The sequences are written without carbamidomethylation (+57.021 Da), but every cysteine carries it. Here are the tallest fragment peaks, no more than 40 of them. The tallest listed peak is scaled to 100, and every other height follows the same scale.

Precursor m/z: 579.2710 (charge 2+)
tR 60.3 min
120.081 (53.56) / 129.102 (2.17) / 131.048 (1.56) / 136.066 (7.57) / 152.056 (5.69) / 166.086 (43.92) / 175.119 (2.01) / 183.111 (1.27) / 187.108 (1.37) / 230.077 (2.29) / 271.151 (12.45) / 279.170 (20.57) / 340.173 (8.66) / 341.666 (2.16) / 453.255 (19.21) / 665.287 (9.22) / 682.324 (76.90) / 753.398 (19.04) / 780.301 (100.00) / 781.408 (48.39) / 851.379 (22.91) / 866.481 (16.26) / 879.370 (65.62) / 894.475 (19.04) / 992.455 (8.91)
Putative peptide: RNS[Phospho]LGGDVLF
Estimated probability: 99%
PTMs: phosphorylation on S3; Elemental formula: C47H77N14O18P; Intensity explained: 80%; Source protein: 5'-3' exoribonuclease 2 (XRN2, Q9H0D6); Precursor neutral mass: 1156.527 Da; Cleavage: one end was not made by the enzyme
Fragment matches:
120.081 (53.56) (imm. F) / 129.102 (2.17) (?) / 131.048 (1.56) (?) / 136.066 (7.57) (?) / 152.056 (5.69) (?) / 166.086 (43.92) (y1) / 175.119 (2.01) (?) / 183.111 (1.27) (?) / 187.108 (1.37) (?) / 230.077 (2.29) (internal-GGD) / 271.151 (12.45) (b2) / 279.170 (20.57) (y2) / 340.173 (8.66) (b3-H3PO4) / 341.666 (2.16) (b7-H3PO4(2+)) / 453.255 (19.21) (b4-H3PO4) / 665.287 (9.22) (?) / 682.324 (76.90) (b7-H3PO4) / 753.398 (19.04) (?) / 780.301 (100.00) (b7) / 781.408 (48.39) (?) / 851.379 (22.91) (a8) / 866.481 (16.26) (?) / 879.370 (65.62) (b8) / 894.475 (19.04) (b9-H3PO4) / 992.455 (8.91) (b9)

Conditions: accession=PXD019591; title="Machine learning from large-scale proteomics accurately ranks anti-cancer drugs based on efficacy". Organism: Homo sapiens. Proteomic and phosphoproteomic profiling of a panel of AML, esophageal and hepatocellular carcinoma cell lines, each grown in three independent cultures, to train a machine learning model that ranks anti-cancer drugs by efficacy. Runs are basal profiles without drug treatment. Conditions of this sample: material: cancer cell line. Peptides were generated by digestion with trypsin. Instrument: Q Exactive Plus.